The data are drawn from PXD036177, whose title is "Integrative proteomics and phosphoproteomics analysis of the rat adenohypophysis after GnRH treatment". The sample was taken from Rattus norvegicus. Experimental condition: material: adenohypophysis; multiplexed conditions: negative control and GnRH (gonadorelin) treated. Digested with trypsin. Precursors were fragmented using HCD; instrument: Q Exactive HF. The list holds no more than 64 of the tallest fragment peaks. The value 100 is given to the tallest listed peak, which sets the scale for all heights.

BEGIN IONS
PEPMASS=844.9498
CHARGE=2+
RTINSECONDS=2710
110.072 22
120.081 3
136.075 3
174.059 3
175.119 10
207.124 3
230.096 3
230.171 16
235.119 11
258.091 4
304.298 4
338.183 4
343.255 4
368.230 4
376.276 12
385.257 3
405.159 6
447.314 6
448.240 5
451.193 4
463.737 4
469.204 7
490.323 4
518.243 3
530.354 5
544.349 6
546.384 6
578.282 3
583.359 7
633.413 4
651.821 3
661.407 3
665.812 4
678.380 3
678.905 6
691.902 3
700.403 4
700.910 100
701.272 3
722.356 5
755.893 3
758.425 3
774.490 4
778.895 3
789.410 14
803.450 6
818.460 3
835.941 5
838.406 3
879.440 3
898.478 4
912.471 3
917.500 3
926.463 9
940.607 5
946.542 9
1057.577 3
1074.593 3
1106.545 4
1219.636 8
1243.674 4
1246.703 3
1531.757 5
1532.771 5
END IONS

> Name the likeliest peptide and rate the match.
[Acetyl]-MDPSEFK[TMT6plex]PTPLR - almost certain

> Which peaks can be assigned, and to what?
m/z 120.081: imm F
m/z 174.059: b1
m/z 175.119: y1
m/z 230.171: intact tag
m/z 368.230: y3-NH3
m/z 385.257: y3
m/z 544.349: y7++
m/z 583.359: y5
m/z 691.902: y10-H2O++
m/z 700.910: y10++
m/z 758.425: y11++
m/z 818.460: internal PSEFK[TMT6plex]
m/z 835.941: parent-H2O++
m/z 1106.545: b7

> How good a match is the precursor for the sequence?
The theoretical m/z is 844.9476, which gives an error of +2.6 ppm.

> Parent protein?
DNA repair protein SWI5 homolog (Swi5, A0A8L2QIG3), residues 1 to 12.

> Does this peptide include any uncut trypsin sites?
None were missed.

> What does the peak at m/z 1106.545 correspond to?
m/z 1106.545 represents b7, namely the first 7 residues (MDPSEFK), charge 1+.